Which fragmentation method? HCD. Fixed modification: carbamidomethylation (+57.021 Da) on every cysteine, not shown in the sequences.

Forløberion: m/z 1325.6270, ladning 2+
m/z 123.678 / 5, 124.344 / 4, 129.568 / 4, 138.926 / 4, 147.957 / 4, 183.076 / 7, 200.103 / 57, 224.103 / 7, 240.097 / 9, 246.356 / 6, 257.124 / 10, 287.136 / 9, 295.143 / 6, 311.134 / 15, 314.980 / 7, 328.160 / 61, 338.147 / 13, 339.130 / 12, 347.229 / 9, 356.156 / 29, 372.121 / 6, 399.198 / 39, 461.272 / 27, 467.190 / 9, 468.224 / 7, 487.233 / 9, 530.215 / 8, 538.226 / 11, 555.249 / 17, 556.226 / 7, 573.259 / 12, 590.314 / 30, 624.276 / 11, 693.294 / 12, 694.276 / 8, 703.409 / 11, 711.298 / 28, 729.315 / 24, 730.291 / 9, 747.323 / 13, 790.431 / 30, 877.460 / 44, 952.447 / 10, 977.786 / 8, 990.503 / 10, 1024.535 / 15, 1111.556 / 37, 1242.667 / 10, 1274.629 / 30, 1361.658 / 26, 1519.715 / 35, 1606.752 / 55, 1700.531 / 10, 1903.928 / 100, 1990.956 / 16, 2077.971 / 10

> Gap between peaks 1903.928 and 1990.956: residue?
Gap 87.028: serine (S), residue mass 87.032.

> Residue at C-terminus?
Lysine, written K.

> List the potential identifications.
AQQASSSSPSLSGTSYSFSSLENTVK
Match confidence: 0.99

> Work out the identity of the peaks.
b2-NH3 (183.076); b2 (200.103); int QQ (257.124); int QAS (287.136); b3-NH3 (311.134); b3 (328.160); y3 (347.229); b4 (399.198); y4 (461.272); b5-H2O (468.224); b6-H2O (555.249); b6 (573.259); y5 (590.314); b8-H2O (729.315); b8-NH3 (730.291); b8 (747.323); y7 (790.431); y8 (877.460); y9 (1024.535); y10 (1111.556); y11 (1274.629); y12 (1361.658); y14 (1519.715); y15 (1606.752); y18 (1903.928); y19 (1990.956); y20 (2077.971)